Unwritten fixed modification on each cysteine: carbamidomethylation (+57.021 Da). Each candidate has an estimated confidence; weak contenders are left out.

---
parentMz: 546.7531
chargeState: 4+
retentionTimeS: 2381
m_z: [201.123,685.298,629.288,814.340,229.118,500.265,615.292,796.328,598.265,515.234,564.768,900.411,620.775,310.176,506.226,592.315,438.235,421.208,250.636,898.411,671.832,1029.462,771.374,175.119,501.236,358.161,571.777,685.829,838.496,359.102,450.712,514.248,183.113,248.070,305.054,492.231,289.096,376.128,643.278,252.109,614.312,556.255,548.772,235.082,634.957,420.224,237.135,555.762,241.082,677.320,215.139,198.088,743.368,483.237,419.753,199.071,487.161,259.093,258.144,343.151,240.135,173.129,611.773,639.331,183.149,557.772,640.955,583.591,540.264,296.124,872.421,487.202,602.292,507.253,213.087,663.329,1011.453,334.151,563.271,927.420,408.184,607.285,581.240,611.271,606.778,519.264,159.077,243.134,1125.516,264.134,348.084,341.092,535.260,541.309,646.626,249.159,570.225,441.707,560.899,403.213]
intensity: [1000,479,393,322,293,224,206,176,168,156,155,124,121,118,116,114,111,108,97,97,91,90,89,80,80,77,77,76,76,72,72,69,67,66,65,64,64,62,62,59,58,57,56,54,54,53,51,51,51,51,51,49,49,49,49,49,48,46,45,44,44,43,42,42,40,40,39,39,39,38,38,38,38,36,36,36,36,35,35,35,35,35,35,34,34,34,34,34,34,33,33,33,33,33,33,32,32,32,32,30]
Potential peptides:
1. DLEEKDRQNELESCQYK (secure, 99%)
PTMs: only the fixed ones
Formula: C89H142N26O36S
Monoisotopic mass: 2182.9801 Da
Bonds covered: 11 of 16
What each peak is: {"310.18": "y2", "438.24": "y3", "598.27": "y4", "685.30": "y5", "343.15": "y5^2+", "814.34": "y6", "927.42": "y7", "229.12": "b2", "358.16": "b3", "487.20": "b4", "615.29": "b5", "564.77": "b9^2+", "629.29": "b10^2+", "685.83": "b11^2+", "420.22": "y3-H2O", "421.21": "y3-NH3", "581.24": "y4-NH3", "796.33": "y6-H2O", "555.76": "b9-H2O^2+", "556.26": "b9-NH3^2+", "620.78": "b10-NH3^2+", "677.32": "b11-NH3^2+", "201.12": "a2", "215.14": "int(LE-CO)", "240.14": "int(EK-H2O)", "241.08": "int(EE-H2O)", "243.13": "int(LE)", "248.07": "int(SC)", "258.14": "int(EK)", "259.09": "int(EE)", "289.10": "int(CQ)", "376.13": "int(SCQ)"}

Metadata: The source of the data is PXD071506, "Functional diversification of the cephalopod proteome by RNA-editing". Organisms in this study: Homo sapiens and Doryteuthis pealeii. Digestion enzyme: trypsin. Fragmentation was carried out by HCD, with Orbitrap Exploris 480 as the instrument.